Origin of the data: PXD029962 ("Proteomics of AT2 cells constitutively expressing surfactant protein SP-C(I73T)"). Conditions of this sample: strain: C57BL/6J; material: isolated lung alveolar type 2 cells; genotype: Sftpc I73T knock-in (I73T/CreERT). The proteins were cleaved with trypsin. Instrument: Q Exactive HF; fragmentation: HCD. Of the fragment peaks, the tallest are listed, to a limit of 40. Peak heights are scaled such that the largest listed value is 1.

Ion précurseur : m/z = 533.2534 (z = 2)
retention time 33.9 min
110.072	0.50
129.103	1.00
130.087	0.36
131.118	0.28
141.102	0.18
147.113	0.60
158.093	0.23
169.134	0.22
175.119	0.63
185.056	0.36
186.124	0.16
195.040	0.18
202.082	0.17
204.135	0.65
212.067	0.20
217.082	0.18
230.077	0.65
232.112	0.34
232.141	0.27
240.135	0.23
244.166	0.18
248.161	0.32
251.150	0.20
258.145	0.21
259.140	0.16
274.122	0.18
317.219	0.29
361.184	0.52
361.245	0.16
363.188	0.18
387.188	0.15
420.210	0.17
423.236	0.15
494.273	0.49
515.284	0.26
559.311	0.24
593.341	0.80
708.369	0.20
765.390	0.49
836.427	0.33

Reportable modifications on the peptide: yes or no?
No modification to report.

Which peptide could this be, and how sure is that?
DNAGDVAFTR 99%

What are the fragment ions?
  593.341 y5
  230.077 b2
  175.119 y1
  494.273 y4
  765.390 y7
  836.427 y8
  158.093 y1-NH3
  708.369 y6
  212.067 b2-H2O
  202.082 a2
  259.140 y2-NH3
  423.236 y3

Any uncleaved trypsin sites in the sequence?
Zero.

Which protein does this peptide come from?
Lactotransferrin (Ltf, P08071), residues 219 to 228.

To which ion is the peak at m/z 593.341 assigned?
It is y5 at m/z 593.341: the last 5 residues (VAFTR), charge 1+.

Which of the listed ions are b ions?
b2.